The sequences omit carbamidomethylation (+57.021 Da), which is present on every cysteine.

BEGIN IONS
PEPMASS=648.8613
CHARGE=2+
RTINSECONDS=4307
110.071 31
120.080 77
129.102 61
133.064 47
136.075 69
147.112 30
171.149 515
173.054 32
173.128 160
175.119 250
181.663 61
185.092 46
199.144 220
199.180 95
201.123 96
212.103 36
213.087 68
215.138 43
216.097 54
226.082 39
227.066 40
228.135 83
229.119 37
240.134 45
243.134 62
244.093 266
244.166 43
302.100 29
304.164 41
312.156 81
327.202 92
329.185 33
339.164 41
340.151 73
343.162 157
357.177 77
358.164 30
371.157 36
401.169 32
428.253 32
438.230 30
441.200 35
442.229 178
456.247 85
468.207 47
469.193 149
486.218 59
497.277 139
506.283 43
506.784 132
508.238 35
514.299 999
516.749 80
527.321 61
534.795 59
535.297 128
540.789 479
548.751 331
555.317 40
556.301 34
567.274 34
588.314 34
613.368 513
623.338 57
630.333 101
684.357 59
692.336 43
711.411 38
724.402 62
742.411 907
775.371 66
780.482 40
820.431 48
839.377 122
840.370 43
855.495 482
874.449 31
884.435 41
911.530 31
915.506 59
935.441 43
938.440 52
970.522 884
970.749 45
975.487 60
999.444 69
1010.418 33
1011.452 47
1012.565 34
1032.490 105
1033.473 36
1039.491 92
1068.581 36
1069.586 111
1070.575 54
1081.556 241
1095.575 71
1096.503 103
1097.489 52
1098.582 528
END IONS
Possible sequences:
* VVQDIEVPIER (0.99)
Mods: none; Chemical formula: C57H97N15O19; Precursor mass error: -0.4 ppm; Matched intensity: 65%; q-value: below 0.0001; Organism: Mycobacterium tuberculosis; Observed mass: 1295.708 Da
Peak labels:
- 171.15: a2
- 175.12: y1
- 199.14: b2
- 201.12: DI-CO internal
- 215.14: IE-CO internal
- 216.10: QD-CO internal
- 228.14: VQ internal
- 229.12: DI internal
- 243.13: IE internal
- 244.09: QD internal
- 304.16: y2
- 327.20: b3
- 340.15: DIE-H2O internal
- 343.16: VQD internal
- 357.18: QDI internal
- 358.16: DIE internal
- 428.25: y7²⁺
- 442.23: b4
- 456.25: VQDI internal
- 486.22: QDIE internal
- 497.28: y4-NH3
- 514.30: y4
- 527.32: a5
- 540.79: y9-H2O²⁺
- 555.32: b5
- 613.37: y5
- 684.36: b6
- 724.40: y6-H2O
- 742.41: y6
- 855.50: y7
- 970.52: y8
- 1081.56: y9-NH3
- 1098.58: y9

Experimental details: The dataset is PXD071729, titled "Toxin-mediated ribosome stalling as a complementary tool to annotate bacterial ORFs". Origin (species): Mycobacterium tuberculosis H37Rv. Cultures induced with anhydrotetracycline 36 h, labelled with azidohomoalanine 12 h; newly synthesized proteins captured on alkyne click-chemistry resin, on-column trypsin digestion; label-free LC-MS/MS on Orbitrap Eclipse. Digestion of the proteins employed trypsin. Instrument used: Orbitrap Eclipse.